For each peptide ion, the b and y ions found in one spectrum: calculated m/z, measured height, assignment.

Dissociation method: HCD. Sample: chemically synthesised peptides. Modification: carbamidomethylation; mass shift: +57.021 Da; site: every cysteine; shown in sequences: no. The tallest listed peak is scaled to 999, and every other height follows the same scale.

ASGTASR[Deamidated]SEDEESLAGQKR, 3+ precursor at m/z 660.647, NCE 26
159.076 = 300 = b2
175.119 = 40 = y1
216.098 = 20 = b3
280.169 = 30 = y5++
303.214 = 10 = y2
317.146 = 220 = b4
336.711 = 20 = y6++
380.227 = 50 = y7++
388.183 = 150 = b5
444.749 = 30 = y8++
475.215 = 40 = b6
488.294 = 110 = y4
509.270 = 40 = y9++
559.331 = 140 = y5
566.783 = 60 = y10++
631.305 = 390 = y11++
632.300 = 50 = b7
672.415 = 40 = y6
674.821 = 969 = y12++
753.363 = 310 = y13++
759.447 = 60 = y7
796.879 = 999 = y14++
832.398 = 819 = y15++
882.922 = 140 = y16++
888.490 = 30 = y8
903.411 = 220 = b18++
911.432 = 539 = y17++
954.948 = 90 = y18++
1017.532 = 30 = y9
1132.559 = 20 = y10
1348.634 = 20 = y12

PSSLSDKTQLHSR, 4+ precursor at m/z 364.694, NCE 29
175.119 = 150 = y1
185.092 = 110 = b2
200.109 = 140 = y3++
256.651 = 20 = y4++
262.151 = 519 = y2
272.124 = 190 = b3
290.503 = 10 = y7+++
320.680 = 20 = y5++
328.846 = 10 = y8+++
357.856 = 100 = y9+++
358.185 = 10 = b7++
371.204 = 220 = y6++
385.208 = 70 = b4
395.551 = 80 = y10+++
399.210 = 749 = y3
424.562 = 60 = y11+++
435.251 = 420 = y7++
453.572 = 50 = y12+++
492.765 = 220 = y8++
512.294 = 450 = y4
536.281 = 999 = y9++
587.267 = 40 = b6
592.823 = 300 = y10++
636.339 = 140 = y11++
640.353 = 370 = y5
741.400 = 679 = y6
869.495 = 70 = y7
984.522 = 40 = y8
1071.554 = 20 = y9

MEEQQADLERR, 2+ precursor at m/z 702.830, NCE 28
175.119 = 529 = y1
261.090 = 370 = b2
331.220 = 969 = y2
390.133 = 120 = b3
444.238 = 80 = y7++
508.268 = 599 = y8++
518.192 = 150 = b4
572.789 = 999 = y9++
637.310 = 130 = y10++
646.250 = 100 = b5
759.411 = 100 = y6
832.314 = 300 = b7
1074.441 = 150 = b9
1230.542 = 340 = b10

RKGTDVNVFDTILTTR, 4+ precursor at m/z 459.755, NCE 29
175.119 = 90 = y1
245.653 = 80 = y4++
276.167 = 80 = y2
329.188 = 20 = b6++
377.214 = 529 = y3
386.209 = 110 = b7++
411.879 = 20 = b11+++
435.743 = 300 = b8++
490.298 = 999 = y4
509.277 = 90 = b9++
558.299 = 30 = b5
566.791 = 290 = b10++
603.382 = 90 = y5
617.315 = 190 = b11++
657.368 = 40 = b6
673.857 = 20 = b12++
704.430 = 70 = y6
771.411 = 110 = b7
819.457 = 30 = y7
870.479 = 120 = b8

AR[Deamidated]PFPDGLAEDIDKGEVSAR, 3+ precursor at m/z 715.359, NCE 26
229.130 = 300 = b2
473.251 = 20 = b4
618.321 = 10 = y6
730.373 = 70 = y14++
746.416 = 20 = y7
787.886 = 30 = y15++
836.413 = 779 = y16++
909.947 = 50 = y17++
949.960 = 30 = b18++
958.473 = 999 = y18++
1459.739 = 10 = y14

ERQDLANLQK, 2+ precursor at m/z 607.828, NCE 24
147.113 = 529 = y1
275.171 = 300 = y2
286.151 = 40 = b2
388.255 = 170 = y3
414.210 = 190 = b3
470.746 = 360 = b8++
502.298 = 170 = y4
529.237 = 500 = b4
534.775 = 160 = b9++
543.307 = 999 = y9++
573.336 = 140 = y5
642.321 = 140 = b5
686.420 = 519 = y6
713.358 = 240 = b6
827.401 = 400 = b7
929.505 = 40 = y8
940.485 = 609 = b8
1068.543 = 689 = b9

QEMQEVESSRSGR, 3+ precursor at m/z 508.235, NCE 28
175.119 = 110 = y1
258.108 = 240 = b2
325.172 = 340 = y6++
389.694 = 380 = y7++
439.228 = 769 = y8++
503.749 = 999 = y9++
567.779 = 759 = y10++
633.299 = 879 = y11++
697.820 = 180 = y12++

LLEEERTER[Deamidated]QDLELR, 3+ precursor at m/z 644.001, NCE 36
175.119 = 480 = y1
227.175 = 689 = b2
288.203 = 999 = y2
356.218 = 50 = b3
417.246 = 190 = y3
530.330 = 959 = y4
645.357 = 400 = y5
658.849 = 90 = y10++
723.371 = 190 = y11++
757.378 = 170 = b12++
773.415 = 340 = y6
787.892 = 300 = y12++
821.900 = 569 = b13++
852.413 = 729 = y13++
878.442 = 60 = b14++
908.955 = 280 = y14++
930.500 = 40 = y7
1000.495 = 50 = b8

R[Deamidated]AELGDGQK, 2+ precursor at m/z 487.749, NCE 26
147.113 = 440 = y1
229.130 = 80 = b2
332.193 = 140 = y3
373.688 = 60 = y7++
409.206 = 140 = y8++
447.220 = 180 = y4
504.241 = 999 = y5
617.325 = 649 = y6
746.368 = 589 = y7
817.405 = 200 = y8
828.385 = 160 = b8

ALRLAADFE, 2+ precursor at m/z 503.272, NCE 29
148.060 = 440 = y1
185.128 = 30 = b2
295.129 = 230 = y2
341.230 = 40 = b3
356.211 = 50 = b7++
454.314 = 20 = b4
525.351 = 130 = b5
596.388 = 110 = b6
711.415 = 999 = b7
821.415 = 20 = y7
858.483 = 340 = b8

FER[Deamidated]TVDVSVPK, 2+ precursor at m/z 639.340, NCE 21
147.113 = 20 = y1
244.166 = 999 = y2
277.118 = 619 = b2
343.234 = 110 = y3
430.266 = 170 = y4
434.203 = 330 = b3
501.285 = 559 = y9++
529.334 = 110 = y5
535.251 = 100 = b4
565.806 = 120 = y10++
634.320 = 60 = b5
644.361 = 350 = y6
743.430 = 250 = y7
749.346 = 50 = b6
844.477 = 649 = y8
848.415 = 50 = b7
935.447 = 40 = b8
1001.563 = 220 = y9
1034.515 = 80 = b9